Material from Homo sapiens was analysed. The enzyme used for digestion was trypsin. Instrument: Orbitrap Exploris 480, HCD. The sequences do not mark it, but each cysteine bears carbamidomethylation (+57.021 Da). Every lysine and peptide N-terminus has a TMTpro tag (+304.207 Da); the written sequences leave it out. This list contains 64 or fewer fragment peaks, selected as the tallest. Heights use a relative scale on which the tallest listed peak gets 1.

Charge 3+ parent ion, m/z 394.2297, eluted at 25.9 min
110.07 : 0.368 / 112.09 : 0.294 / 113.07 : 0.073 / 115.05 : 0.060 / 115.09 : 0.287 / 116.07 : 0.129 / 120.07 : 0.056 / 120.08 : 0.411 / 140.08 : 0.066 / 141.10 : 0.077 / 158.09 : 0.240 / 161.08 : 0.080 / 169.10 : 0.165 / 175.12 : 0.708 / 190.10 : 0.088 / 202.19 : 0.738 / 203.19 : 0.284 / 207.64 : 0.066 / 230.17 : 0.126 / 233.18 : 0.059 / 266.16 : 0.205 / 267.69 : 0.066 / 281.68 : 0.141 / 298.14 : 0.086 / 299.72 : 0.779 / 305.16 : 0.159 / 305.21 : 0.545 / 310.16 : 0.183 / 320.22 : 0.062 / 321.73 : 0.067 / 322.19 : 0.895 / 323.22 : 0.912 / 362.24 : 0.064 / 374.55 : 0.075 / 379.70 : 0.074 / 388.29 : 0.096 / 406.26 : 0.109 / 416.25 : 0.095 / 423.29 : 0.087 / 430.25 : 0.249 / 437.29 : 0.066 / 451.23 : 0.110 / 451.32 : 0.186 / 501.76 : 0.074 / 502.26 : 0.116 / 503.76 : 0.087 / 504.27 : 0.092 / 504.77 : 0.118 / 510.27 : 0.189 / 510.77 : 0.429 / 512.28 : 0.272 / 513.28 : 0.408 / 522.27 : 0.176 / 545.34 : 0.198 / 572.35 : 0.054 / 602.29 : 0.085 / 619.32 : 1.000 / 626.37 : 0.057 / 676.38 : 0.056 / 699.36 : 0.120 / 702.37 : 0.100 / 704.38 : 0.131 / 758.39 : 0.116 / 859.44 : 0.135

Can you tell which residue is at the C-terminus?
Arginine (R).

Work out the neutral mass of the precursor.
1179.667 Da, which is the difference m/z − 1.00728 multiplied by 3.

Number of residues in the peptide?
7 residues long.

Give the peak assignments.
619.32 y5, 322.19 y2, 175.12 y1, 305.21 tag ion, 120.08 immonium F, 112.09 immonium R-17, 430.25 b5^2+, 158.09 y1-17, 545.34 b2-17, 310.16 y5^2+, 522.27 y4, 305.16 y2-17, 281.68 b2^2+, 758.39 y6-17, 451.23 y3, 406.26 b1, 298.14 int. PAE, 602.29 y5-17, 379.70 y6-17^2+

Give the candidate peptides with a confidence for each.
#1 TRPAEFR [near certain, 99%]